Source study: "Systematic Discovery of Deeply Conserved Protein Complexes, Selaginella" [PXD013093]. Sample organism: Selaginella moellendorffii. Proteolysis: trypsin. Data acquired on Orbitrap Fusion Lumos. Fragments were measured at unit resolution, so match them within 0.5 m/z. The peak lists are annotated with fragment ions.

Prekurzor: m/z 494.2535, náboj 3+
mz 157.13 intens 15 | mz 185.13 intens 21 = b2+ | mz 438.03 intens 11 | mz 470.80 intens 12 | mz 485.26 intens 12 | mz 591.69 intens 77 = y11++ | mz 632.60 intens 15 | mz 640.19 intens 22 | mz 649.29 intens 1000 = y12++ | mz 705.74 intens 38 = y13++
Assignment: ALDGIHPGLEEAMK
Match confidence: highly likely, 90%
Mods: none
Monoisotopic mass: 1479.7392 Da
Precursor error: -0.3 ppm
Explained intensity: 93%
From protein: FAD-binding domain-containing protein (SELMODRAFT_413436, D8RPG4)
Stretches of unproven order: G4-K14